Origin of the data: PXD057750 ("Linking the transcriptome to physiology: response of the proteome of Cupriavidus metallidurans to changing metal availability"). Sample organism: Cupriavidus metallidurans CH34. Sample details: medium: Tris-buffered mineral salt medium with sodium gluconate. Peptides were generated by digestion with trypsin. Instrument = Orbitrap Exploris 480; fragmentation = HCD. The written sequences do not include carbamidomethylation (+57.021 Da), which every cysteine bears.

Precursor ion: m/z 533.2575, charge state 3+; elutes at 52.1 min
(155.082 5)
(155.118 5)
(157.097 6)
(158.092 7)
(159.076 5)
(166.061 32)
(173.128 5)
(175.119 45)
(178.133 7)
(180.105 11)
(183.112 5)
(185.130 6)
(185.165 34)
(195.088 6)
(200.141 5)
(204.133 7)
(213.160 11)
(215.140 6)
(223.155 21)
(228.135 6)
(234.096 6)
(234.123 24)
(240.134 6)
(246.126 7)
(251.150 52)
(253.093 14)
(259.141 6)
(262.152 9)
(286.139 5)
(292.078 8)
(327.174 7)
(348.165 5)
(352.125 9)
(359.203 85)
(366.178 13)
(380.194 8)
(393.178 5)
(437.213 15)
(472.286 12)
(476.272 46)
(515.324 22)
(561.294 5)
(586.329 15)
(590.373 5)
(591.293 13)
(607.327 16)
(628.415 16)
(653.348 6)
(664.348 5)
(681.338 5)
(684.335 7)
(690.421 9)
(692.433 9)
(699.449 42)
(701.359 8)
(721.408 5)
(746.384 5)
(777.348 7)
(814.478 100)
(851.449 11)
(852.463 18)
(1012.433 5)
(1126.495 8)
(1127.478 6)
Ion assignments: 175.119 = y1 +R, 262.152 = y2 +S, 359.203 = y3 +P, 180.105 = y3++, 472.286 = y4 +L, 586.329 = y5 +N, 701.359 = y6 +D, 380.194 = b3 +LEH, 437.213 = b4 +G, 681.338 = b6 +PF, 1012.433 = b9 +SED, 1126.495 = b10 +N, 158.092 = y1-NH3, 228.135 = y4-NH3++, 684.335 = y6-NH3, 215.140 = a2
Best candidate: LEHGPFSEDNLPSR
Match confidence: good
Mods: none | Molecular formula: C69H104N20O24 | Calculated monoisotopic mass: 1596.7532 Da | Explained intensity: 27% | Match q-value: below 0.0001 | Organism: Cupriavidus metallidurans | Precursor neutral mass: 1596.751 Da | Stretches of unproven order: L1-H3, P5-F6, S7-E8